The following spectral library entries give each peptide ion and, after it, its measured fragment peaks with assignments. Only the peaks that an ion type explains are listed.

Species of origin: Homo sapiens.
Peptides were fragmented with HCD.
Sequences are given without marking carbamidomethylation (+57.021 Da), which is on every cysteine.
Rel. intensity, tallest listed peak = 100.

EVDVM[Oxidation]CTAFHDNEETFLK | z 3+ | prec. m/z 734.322
- 120.081;31 imm(F)
- 129.102;46 y1-H2O
- 130.086;16 y1-NH3
- 147.113;52 y1
- 201.123;100 a2
- 211.108;33 b2-H2O
- 260.196;31 y2
- 308.074;13 M[Oxidation]C internal
- 326.135;44 b3-H2O
- 333.124;15 CTA internal
- 344.146;11 b3
- 407.267;18 y3
- 425.205;19 b4-H2O
- 508.318;14 y4
- 566.772;14 y9 2+
- 726.355;20 y12 2+
- 879.894;14 y14 2+
- 880.454;12 y7
- 995.491;26 y8
- 1132.558;29 y9
Confidence in the match: 0.99

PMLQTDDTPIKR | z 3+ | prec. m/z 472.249
- 175.119;43 y1
- 201.105;55 a2
- 217.136;19 ML-CO internal
- 229.100;43 b2
- 242.149;24 LQ internal
- 245.131;5 ML internal
- 257.178;58 y4 2+
- 298.697;5 y5-H2O 2+
- 303.213;19 y2
- 307.703;30 y5 2+
- 332.106;4 TDD internal
- 342.183;14 b3
- 416.296;24 y3
- 470.242;14 b4
- 513.350;100 y4
- 528.276;16 y9-H2O 2+
- 528.772;16 y9-NH3 2+
- 553.277;4 b5-H2O
- 593.823;10 y10 2+
- 614.398;31 y5
- 729.423;18 y6
- 801.343;5 b7
- 844.455;13 y7
- 927.492;4 y8-H2O
- 945.495;39 y8
- 1056.532;4 y9-NH3
Confidence in the match: 0.99

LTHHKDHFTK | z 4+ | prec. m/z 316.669
- 110.071;100 imm(H)
- 120.080;33 imm(F)
- 129.102;58 y1-H2O
- 130.086;27 y1-NH3
- 147.112;28 y1
- 211.118;12 TH-CO internal
- 221.102;10 TH-H2O internal
- 239.112;53 TH internal
- 248.159;22 y2
- 253.092;9 DH internal
- 266.159;6 HK internal
- 266.647;11 y4 2+
- 275.123;8 HH internal
- 285.134;10 HF internal
- 324.161;7 y5 2+
- 350.512;35 y8 3+
- 376.170;7 THH internal
- 381.187;10 HKD internal
- 384.194;58 y9 3+
- 395.227;18 y3
- 447.731;13 y7-H2O 2+
- 456.736;43 y7 2+
- 518.244;13 HHKD internal
- 525.262;9 y8 2+
- 532.287;9 y4
- 647.310;13 y5
- 775.402;6 y6
Confidence in the match: 0.99